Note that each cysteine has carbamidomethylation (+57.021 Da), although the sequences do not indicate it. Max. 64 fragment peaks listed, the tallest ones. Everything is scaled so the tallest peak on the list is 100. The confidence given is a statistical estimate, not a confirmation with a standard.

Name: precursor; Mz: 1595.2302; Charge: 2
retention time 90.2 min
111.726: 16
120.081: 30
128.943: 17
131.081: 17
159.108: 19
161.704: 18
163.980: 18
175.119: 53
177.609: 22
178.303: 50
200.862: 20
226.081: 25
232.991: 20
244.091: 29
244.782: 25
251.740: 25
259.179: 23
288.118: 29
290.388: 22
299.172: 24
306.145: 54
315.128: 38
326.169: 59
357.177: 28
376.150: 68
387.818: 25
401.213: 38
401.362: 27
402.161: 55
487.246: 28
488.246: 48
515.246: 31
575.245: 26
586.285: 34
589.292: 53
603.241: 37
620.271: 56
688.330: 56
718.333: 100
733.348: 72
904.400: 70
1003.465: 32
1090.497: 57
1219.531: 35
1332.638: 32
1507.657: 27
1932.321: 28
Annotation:
718.333  y6
733.348  b7
904.400  y8
376.150  internal PYD
326.169  internal IPD
1090.497  y10
620.271  b6
402.161  internal SAEN
306.145  b3
589.292  y5
175.119  y1
488.246  y4
315.128  internal AEN
401.213  y3
603.241  b6-NH3
1219.531  y11
586.285  internal PDLPY
1003.465  y9
1332.638  y12
120.081  imm F
288.118  internal SAE
244.091  internal EN
357.177  internal ENI
226.081  internal EN-H2O
Ranking:
  FASAENIPDLPYDYSSSLESVADETSPER: 0.90
Mods: none
Formula: C138H205N33O54
Theoretical neutral mass: 3188.4310 Da
Mass error: +4.7 ppm
Backbone bonds with an ion: 13 of 28
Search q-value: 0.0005
Residues whose order the peaks leave open: F1-S3, A4-N6, P8-S17, A22-D23, P27-E28

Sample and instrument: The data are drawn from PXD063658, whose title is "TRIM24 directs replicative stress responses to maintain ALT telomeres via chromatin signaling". The sample was taken from Homo sapiens. The sample: material: cells; extract: streptavidin pull-down of biotinylated proteins. Digestion of the proteins employed trypsin. The mass spectrometer used was Orbitrap Fusion Lumos, with HCD as the fragmentation method.